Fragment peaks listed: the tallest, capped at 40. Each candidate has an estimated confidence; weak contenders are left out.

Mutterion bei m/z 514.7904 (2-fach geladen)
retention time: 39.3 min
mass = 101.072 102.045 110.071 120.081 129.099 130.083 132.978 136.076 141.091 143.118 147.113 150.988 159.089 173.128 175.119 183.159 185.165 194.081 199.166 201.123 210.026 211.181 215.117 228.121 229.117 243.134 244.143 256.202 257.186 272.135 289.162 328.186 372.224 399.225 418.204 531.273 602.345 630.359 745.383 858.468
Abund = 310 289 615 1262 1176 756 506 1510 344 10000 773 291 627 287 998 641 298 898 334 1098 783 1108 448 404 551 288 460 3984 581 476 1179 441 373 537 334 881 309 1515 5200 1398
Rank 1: (+57.02)-LIDVLENR - 90%
Monoisotopic mass: 1027.5662 Da
Mass error: +0.0 ppm
Intensity explained: 63%
Protein's organism: Homo sapiens
Peak annotations: a1 = 143.118, y1 = 175.119, int. ID-CO = 201.123, int. ID = 229.117, int. LE = 243.134, a2 = 256.202, y2-NH3 = 272.135, y2 = 289.162, int. IDV = 328.186, b3 = 399.225, y3 = 418.204, y5 = 630.359, y6 = 745.383, y7 = 858.468

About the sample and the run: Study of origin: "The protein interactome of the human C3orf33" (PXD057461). organism=Homo sapiens. Sample details: strain: U2OS; material: cells; genotype: stable expression of 3xFlag-tagged C3orf33; treatment: anti-Flag affinity purification; medium: DMEM high glucose with 10% FBS; extract: anti-Flag bead eluate (3xFlag peptide competition). The peptides result from digestion with trypsin. MS/MS acquired on Q Exactive.